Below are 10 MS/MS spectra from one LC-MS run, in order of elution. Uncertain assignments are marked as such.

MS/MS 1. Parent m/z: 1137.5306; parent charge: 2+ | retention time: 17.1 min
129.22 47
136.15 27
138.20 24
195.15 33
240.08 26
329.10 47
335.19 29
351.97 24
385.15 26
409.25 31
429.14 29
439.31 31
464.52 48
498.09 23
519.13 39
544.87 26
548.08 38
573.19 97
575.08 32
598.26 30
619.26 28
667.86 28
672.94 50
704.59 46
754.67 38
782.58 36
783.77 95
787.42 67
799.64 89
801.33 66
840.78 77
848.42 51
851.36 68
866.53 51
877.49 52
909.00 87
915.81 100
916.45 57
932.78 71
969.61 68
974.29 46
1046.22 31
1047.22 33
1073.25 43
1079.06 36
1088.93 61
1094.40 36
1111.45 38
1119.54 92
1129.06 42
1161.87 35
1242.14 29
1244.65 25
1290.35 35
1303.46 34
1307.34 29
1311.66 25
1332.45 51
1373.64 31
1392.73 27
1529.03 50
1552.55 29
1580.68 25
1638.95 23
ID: KQQQIQNTSSTEKAEEDFY
Match confidence: high
Fragment matches:
y2: 329.10
y4: 573.19
b3: 385.15
b8: 969.61
b11: 1244.65
b12: 1373.64
b2-NH3: 240.08
b7-NH3 or b15²⁺: 851.36
Y immonium: 136.15

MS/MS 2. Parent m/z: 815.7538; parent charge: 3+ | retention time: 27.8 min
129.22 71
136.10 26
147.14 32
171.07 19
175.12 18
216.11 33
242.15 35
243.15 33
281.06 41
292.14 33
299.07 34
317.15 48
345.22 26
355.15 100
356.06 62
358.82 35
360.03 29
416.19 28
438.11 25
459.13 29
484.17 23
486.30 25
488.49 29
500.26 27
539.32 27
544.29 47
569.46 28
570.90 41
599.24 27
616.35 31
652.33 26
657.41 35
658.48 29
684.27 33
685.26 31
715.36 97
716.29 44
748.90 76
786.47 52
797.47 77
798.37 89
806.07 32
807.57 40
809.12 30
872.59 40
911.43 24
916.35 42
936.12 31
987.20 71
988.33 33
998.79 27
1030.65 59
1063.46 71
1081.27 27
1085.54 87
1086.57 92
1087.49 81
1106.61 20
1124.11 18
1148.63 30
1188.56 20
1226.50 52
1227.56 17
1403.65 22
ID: unidentified

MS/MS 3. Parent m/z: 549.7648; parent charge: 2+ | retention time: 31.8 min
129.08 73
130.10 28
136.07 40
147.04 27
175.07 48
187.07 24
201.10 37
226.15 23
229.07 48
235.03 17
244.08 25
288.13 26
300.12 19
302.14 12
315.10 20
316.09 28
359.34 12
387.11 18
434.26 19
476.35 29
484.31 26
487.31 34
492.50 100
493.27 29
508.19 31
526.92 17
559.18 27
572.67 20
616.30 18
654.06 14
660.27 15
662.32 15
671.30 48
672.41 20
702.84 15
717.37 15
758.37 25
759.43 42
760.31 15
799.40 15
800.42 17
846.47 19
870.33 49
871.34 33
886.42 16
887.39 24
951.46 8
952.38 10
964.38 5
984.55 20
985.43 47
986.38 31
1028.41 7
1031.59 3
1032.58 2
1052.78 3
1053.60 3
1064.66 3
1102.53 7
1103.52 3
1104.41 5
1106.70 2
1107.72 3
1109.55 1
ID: IDAQYGFER
Match confidence: fairly high
Fragment matches:
y1: 175.07
y4: 508.19
y5: 671.30
y6: 799.40
y7: 870.33
y8: 985.43
b2: 229.07
b3: 300.12
y8-H2O²⁺: 484.31
a2: 201.10
Y immonium: 136.07
y5 isotope: 672.41
y7 isotope: 871.34
y8 isotope: 986.38

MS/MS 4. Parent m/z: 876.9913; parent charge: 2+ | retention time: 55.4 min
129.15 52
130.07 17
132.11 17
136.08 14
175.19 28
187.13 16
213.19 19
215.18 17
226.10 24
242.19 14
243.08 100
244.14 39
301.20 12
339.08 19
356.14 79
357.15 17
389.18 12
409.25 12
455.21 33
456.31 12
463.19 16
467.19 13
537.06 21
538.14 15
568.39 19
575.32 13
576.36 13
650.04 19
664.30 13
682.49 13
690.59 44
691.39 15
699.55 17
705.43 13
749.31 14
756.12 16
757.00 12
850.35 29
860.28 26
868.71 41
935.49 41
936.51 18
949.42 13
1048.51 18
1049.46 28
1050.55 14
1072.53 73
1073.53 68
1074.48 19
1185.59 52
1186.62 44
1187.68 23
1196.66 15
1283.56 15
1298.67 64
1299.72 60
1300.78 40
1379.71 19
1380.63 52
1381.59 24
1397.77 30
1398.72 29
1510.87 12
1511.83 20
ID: NQLVLLHNQLLYER
Match confidence: high
Fragment matches:
y1: 175.19
y3: 467.19
y7: 935.49
y8: 1072.53
y9: 1185.59
y10: 1298.67
y10²⁺: 650.04
y11: 1397.77
y11²⁺: 699.55
y12: 1510.87
y12²⁺: 756.12
b2: 243.08
b3: 356.14
b4: 455.21
b5: 568.39
y11-H2O: 1379.71
b2-NH3: 226.10
b3-NH3: 339.08
b6-NH3: 664.30
a2: 215.18
Y immonium: 136.08
b3 isotope: 357.15
b4 isotope: 456.31
y7 isotope: 936.51
y9 isotope: 1186.62
y10 isotope: 1299.72
y11 isotope: 1398.72

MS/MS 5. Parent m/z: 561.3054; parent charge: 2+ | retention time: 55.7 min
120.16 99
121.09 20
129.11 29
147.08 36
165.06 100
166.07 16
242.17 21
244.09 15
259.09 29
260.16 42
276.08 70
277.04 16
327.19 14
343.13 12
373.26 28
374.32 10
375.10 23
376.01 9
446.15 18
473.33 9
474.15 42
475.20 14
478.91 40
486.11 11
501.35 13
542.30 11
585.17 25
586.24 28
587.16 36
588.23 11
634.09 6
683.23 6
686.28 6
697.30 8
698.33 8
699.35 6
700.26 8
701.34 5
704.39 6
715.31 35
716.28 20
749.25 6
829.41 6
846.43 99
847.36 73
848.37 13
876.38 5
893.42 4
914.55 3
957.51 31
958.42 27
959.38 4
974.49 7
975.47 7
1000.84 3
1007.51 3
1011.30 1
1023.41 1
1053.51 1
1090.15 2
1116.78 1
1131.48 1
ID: no confident match

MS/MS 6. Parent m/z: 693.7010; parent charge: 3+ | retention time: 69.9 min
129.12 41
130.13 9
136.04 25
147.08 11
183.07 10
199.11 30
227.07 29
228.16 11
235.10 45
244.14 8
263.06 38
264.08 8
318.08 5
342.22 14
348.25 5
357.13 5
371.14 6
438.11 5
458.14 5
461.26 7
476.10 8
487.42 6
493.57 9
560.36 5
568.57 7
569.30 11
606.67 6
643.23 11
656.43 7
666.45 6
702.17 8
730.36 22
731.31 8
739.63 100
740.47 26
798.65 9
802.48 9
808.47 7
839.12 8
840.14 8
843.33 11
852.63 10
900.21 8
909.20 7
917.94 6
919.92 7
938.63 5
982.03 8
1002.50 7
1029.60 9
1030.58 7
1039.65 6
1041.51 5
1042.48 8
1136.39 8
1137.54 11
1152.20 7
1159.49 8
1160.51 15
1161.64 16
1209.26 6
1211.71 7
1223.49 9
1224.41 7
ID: VYLPEPPFPHAELIQSNK
Match confidence: fairly high
Fragment matches:
y1: 147.08
y4: 476.10
y9: 1039.65
y10: 1136.39
y10²⁺: 569.30
y13²⁺: 739.63
y13³⁺: 493.57
y15²⁺: 852.63
y16²⁺: 909.20
b2: 263.06
b14²⁺: 802.48
y1-H2O: 129.12
y2-NH3: 244.14
y4-H2O: 458.14
y13-H2O²⁺: 730.36
a2: 235.10
Y immonium: 136.04

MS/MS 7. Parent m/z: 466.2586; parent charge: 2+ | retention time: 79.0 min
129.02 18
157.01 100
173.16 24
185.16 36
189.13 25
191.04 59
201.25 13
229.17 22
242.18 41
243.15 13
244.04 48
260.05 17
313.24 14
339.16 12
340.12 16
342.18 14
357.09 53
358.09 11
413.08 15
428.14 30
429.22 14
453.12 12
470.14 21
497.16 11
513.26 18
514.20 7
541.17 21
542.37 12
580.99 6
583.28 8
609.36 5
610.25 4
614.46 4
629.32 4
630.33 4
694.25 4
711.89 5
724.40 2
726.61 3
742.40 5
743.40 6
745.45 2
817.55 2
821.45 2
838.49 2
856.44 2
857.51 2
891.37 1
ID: ALQDLLSTA
Match confidence: low
Fragment matches:
y2: 191.04
b2: 185.16
b3: 313.24
b4: 428.14
b5: 541.17
y2-H2O: 173.16
y3-H2O: 260.05
b7-NH3: 724.40
a2: 157.01
a5: 513.26

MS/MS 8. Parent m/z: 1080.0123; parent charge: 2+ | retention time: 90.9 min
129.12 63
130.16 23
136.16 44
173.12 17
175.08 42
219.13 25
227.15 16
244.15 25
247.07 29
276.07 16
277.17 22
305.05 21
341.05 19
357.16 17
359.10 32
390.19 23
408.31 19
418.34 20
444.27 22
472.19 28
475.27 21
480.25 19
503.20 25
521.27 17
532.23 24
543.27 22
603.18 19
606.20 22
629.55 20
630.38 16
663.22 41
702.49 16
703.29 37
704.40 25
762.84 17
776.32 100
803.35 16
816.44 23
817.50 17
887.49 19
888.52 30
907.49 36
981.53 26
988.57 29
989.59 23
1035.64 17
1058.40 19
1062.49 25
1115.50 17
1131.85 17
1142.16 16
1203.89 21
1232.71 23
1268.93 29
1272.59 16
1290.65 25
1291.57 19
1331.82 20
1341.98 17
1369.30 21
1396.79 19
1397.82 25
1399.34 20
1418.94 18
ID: unknown

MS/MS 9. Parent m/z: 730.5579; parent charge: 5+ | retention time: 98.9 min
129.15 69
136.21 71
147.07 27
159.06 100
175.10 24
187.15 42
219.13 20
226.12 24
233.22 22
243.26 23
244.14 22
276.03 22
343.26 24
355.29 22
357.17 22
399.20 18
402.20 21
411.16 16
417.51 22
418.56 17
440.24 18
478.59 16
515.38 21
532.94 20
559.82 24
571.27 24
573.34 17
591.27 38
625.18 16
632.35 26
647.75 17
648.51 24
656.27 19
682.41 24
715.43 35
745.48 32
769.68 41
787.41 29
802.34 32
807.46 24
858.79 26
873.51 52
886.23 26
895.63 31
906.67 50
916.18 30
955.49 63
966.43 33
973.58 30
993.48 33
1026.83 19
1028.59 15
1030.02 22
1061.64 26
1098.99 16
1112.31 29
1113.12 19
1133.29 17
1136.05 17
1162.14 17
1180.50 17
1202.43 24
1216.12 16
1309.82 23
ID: no reliable match

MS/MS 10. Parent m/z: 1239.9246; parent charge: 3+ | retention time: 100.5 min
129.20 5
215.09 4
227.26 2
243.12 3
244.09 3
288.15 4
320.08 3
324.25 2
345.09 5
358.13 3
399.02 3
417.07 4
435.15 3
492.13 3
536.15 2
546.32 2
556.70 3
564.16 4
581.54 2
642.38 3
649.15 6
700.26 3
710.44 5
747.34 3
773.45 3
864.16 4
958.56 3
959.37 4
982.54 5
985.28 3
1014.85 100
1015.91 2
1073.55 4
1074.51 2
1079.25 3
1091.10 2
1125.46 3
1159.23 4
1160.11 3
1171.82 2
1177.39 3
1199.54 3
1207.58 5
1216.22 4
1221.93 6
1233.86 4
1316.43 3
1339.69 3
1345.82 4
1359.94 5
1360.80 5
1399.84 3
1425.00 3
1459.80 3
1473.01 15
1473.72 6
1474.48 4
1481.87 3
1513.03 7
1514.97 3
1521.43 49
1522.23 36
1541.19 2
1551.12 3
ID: IEDDGFPPESSLNYELEREVPLDDFTPPNNLR
Match confidence: fairly high
Fragment matches:
y2: 288.15
y6: 710.44
y8: 958.56
y9: 1073.55
y20²⁺: 1216.22
y22²⁺: 1316.43
y23²⁺: 1359.94
y25²⁺: 1473.01
y26²⁺: 1521.43
y26³⁺: 1014.85
b2: 243.12
b3: 358.13
a2: 215.09
y9 isotope: 1074.51

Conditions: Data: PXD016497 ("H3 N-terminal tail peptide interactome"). Sampled organism(s): Xenopus laevis. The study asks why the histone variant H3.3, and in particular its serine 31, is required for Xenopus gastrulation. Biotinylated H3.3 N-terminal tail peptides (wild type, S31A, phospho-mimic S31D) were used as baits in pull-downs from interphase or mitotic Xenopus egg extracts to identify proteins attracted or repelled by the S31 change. Recorded for this sample: material: egg extract; extract: biotinylated H3.3 N-terminal tail peptide pull-down, streptavidin beads. The digestion used trypsin. The measurements used Orbitrap Fusion as the mass spectrometer and HCD for fragmentation. Fragments were measured at unit resolution, so match them within 0.5 m/z.